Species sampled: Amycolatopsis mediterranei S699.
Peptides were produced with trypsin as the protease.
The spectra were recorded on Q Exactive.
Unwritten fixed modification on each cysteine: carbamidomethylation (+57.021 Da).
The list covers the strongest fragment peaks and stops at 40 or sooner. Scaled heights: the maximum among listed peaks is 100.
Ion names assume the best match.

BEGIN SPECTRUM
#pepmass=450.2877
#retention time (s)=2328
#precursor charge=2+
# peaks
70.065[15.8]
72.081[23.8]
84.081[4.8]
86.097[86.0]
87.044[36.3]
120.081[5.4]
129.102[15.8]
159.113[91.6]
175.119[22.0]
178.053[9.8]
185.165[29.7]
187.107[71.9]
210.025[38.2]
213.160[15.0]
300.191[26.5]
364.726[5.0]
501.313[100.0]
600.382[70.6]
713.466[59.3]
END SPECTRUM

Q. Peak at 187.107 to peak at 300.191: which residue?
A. That is a gap of 113.084, so it matches leucine or isoleucine (L/I) (residue mass 113.084).

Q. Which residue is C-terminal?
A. R, arginine.

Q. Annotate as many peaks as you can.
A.
72.08  V immonium
86.10  L/I immonium
159.11  a2
175.12  y1
185.17  internal VL-28
187.11  b2
213.16  internal VL
300.19  b3
501.31  y5
600.38  y6
713.47  y7

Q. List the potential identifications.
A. SVLVGGVLR (confidence 99%)

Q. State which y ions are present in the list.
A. y1, y5, y6 and y7.

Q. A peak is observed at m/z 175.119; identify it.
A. Assignment for m/z 175.119: y1, i.e. the last residue (R), charge 1+.